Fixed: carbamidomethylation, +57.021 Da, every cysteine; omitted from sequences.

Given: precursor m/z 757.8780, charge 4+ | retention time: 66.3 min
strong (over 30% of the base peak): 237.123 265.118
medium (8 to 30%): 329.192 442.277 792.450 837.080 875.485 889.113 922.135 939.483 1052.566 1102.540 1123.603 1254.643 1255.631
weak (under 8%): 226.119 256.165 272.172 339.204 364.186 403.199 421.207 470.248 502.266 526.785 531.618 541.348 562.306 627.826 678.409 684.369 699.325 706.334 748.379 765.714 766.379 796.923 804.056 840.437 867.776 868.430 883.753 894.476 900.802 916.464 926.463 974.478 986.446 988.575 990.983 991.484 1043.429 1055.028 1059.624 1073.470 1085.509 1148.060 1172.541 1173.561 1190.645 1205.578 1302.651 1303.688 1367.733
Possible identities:
1) TYVGVVDGEKEGDSPQLMAIM(+15.99)NHVLGPR [0.99]
Modified residues: oxidation on M21
Calculated mass: 3027.4794 Da
Protein match: Villin-1 (Vil1, Q62468)
Residues whose order the peaks leave open: T1-Y2, G8-E9, G12-D13, P15-Q16, P27-R28
Peak identities:
  226.12 internal PQ
  237.12 a2
  256.17 internal VGV
  265.12 b2
  272.17 y2
  329.19 y3
  339.20 internal PQL
  364.19 b3
  403.20 b4-H2O
  421.21 b4
  442.28 y4
  470.25 y8++
  502.27 b5-H2O
  526.79 y9++
  531.62 y14+++
  541.35 y5
  562.31 y10++
  627.83 y11++
  678.41 y6
  684.37 y12++
  765.71 y21+++
  792.45 y7
  796.92 y14++
  804.06 y22+++
  837.08 y23+++
  840.44 y15++
  875.49 y8-CH4SO
  889.11 y25+++
  922.14 y26+++
  926.46 y17++
  939.48 y8
  988.58 y9-CH4SO
  990.98 y18++
  991.48 y18++ iso1
  1052.57 y9
  1055.03 y19++
  1123.60 y10
  1148.06 y21++
  1190.65 y11-CH4SO
  1205.58 y22++
  1254.64 y11
  1367.73 y12

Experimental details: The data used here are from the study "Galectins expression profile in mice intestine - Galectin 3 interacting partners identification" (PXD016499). Source species: Mus musculus. Sample details: strain: C57BL/6; material: jejunum enterocytes. Digested with trypsin. Method used for fragmentation: HCD.